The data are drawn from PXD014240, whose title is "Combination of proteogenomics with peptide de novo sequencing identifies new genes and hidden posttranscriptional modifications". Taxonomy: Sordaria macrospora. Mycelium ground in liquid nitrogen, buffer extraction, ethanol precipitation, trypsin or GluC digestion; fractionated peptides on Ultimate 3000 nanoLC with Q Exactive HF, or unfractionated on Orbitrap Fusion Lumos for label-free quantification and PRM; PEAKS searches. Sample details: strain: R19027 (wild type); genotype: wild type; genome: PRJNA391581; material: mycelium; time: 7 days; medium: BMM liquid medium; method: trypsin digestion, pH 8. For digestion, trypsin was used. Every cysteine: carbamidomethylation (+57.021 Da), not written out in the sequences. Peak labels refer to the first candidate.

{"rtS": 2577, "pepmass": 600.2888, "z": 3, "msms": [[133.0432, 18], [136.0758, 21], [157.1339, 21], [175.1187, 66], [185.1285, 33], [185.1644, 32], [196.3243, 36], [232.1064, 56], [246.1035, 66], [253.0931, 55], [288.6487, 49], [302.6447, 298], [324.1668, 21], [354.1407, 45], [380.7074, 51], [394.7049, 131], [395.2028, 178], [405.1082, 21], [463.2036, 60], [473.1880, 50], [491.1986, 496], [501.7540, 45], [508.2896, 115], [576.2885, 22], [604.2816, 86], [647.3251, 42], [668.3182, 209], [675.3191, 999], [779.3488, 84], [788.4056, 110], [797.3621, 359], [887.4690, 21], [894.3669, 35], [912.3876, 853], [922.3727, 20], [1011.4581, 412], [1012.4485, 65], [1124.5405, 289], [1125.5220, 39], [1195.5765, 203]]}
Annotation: imm. C(cam) = 133.0432, imm. Y = 136.0758, internal LA-CO = 157.1339, y1+ = 175.1187, internal LA = 185.1285, b4++ = 246.1035, b2+ = 253.0931, b5++ = 302.6447, b3+ = 354.1407, b7++ = 394.7049, y3+ = 395.2028, internal DEC = 405.1082, a4+ = 463.2036, b4-H2O+ = 473.1880, b4+ = 491.1986, b9++ = 501.7540, y4+ = 508.2896, a5+ = 576.2885, b5+ = 604.2816, a6+ = 647.3251, y5+ = 668.3182, b6+ = 675.3191, y6-H2O+ = 779.3488, b7+ = 788.4056, y6+ = 797.3621, b8+ = 887.4690, y7+ = 912.3876, y8+ = 1011.4581, y9+ = 1124.5405, y10+ = 1195.5765
Likeliest peptide: HDTHLALVDECLGYR
Match confidence: very high
Other possibilities: n/a
Molecular formula: C77H119N23O25S | Cleavages seen: 12 of 14 | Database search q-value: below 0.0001 | Source protein: AB hydrolase-1 domain-containing protein (SMACR_09322, A0A8S8ZMF7) | Position in protein: 334-348 | Measured neutral mass: 1797.845 Da | Residues the ladder does not order: H1-D2, G13-Y14